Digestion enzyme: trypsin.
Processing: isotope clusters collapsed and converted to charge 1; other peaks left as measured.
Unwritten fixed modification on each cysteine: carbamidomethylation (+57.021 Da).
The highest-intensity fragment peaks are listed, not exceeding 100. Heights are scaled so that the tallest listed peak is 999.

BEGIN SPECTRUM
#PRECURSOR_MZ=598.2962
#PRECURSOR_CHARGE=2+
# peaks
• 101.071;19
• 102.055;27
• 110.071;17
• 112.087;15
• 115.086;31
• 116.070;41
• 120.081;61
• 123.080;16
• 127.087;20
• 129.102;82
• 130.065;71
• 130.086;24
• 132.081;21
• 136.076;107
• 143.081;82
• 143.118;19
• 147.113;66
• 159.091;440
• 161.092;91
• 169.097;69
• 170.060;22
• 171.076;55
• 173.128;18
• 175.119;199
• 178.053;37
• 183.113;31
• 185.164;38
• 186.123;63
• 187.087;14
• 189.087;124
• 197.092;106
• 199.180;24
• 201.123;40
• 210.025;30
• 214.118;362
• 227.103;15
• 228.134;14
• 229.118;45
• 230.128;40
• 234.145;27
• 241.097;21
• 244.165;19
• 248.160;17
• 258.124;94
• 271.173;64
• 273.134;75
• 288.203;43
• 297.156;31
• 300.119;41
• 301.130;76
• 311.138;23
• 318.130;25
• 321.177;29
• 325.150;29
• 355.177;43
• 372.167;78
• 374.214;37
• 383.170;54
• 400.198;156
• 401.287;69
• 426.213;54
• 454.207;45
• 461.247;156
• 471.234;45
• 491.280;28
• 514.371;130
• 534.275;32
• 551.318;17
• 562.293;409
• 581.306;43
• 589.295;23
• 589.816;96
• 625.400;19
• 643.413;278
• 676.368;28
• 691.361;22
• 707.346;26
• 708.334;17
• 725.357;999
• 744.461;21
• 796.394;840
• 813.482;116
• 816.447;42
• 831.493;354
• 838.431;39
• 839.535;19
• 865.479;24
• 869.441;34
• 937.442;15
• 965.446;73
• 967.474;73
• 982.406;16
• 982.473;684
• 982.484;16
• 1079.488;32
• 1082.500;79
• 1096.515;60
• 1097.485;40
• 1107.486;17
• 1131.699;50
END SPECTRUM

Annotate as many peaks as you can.
- 175.119: y1 +R
- 374.214: y3 +AQ
- 461.247: y4 +S
- 562.293: y5 +T
- 725.357: y6 +Y
- 796.394: y7 +A
- 982.473: y8 +W
- 1096.515: y9 +N
- 214.118: b2 +VN
- 400.198: b3 +W
- 471.234: b4 +A
- 273.134: y5-17(2+)
- 707.346: y6-18
- 708.334: y6-17
- 965.446: y8-17
- 1079.488: y9-17
- 197.092: b2-17
- 383.170: b3-17
- 454.207: b4-17
- 186.123: a2
- 589.295: prec-18(2+)
- 161.092: internal TS-28
- 171.076: internal TS-18
- 189.087: internal TS
- 230.128: internal WA-28
- 258.124: internal WA
- 301.130: internal NW
- 372.167: internal NWA
- 101.071: immonium Q
- 112.087: immonium R-17
- 136.076: immonium Y
- 159.091: immonium W

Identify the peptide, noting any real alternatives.
VNWAYTSAQR [very strong]

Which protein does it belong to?
Oligouridylate-binding protein 1-like (LOC104240211, A0A1U7XQW8, Nicotiana sylvestris), residues 118 to 127; number of other genes with the same peptide: 1.

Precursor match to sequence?
With a calculated m/z of 598.2964, the error comes to -0.3 ppm.

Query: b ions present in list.
b2, b3 and b4.